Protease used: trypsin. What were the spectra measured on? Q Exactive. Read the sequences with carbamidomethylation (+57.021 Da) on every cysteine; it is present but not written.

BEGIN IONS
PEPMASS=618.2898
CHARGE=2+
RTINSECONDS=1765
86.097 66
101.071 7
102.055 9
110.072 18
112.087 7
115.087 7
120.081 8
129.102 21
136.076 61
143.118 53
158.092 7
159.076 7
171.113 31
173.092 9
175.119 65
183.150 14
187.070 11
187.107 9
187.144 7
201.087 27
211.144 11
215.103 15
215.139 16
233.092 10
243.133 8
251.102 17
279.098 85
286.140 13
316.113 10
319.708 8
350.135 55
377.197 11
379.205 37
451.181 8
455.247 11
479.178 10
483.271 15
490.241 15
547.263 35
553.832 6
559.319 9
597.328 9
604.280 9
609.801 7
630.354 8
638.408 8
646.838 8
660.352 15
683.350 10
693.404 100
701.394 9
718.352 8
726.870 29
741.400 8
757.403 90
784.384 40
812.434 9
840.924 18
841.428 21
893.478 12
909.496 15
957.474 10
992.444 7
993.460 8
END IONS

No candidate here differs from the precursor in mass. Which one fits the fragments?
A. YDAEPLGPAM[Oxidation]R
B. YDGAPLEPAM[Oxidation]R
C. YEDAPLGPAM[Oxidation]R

A
b and y ions matched to peaks: 10 for A, 4 for B and 7 for C.

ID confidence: 99%
Fragment ions: 86.097 imm(L/I); 102.055 imm(E); 112.087 imm(R-17); 136.076 imm(Y); 143.118 int. LG-28; 158.092 y1-17; 159.076 int. DA-28; 171.113 int. LG; 173.092 int. AE-28; 175.119 y1; 183.150 int. PL-28; 187.070 int. DA; 201.087 int. AE; 211.144 int. PL; 251.102 a2; 279.098 b2; 316.113 int. DAE; 350.135 b3; 379.205 y7(2+); 451.181 a4; 479.178 b4; 483.271 y5-64; 490.241 y4; 547.263 y5; 660.352 y6; 693.404 y7-64; 757.403 y7; 893.478 y9-64; 957.474 y9